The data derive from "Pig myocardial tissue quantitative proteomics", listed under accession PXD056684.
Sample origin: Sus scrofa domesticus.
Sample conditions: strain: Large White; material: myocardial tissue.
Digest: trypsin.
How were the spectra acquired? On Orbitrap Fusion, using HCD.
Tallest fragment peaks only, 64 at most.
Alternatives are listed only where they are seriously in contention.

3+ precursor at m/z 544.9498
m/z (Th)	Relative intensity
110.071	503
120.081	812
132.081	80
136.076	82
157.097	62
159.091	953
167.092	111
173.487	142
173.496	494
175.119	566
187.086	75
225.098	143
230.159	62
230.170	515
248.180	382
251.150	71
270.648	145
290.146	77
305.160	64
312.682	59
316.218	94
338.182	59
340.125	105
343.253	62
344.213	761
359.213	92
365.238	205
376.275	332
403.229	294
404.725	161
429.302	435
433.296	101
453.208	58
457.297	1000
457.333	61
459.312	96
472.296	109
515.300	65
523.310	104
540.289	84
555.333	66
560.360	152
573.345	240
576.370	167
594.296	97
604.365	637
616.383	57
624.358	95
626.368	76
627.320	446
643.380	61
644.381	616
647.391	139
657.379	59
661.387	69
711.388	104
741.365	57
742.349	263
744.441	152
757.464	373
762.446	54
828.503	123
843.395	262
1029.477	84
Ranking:
1) (tmt)-NIFWTDSHLDR (prob. 99%)
Mods: a TMT 6/10/11-plex tag on the N-terminus
Theoretical neutral mass: 1631.8259 Da
Precursor error: +1.0 ppm
Bonds covered: 10 of 10
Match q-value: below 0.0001
Precursor neutral mass: 1631.828 Da
Annotation: H immonium (110.071), F immonium (120.081), W immonium (159.091), y1 (175.119), int(SH) (225.098), intact tag (230.170), int(HL) (251.150), y4^2 (270.648), y2 (290.146), y5-18^2 (305.160), a1 (316.218), int(SHL) (338.182), int(DSH) (340.125), b1 (344.213), y3 (403.229), a2 (429.302), int(DSHL) (453.208), b2 (457.297), y4 (540.289), a3 (576.370), b3 (604.365), y5 (627.320), y6 (742.349), y7 (843.395), y8 (1029.477)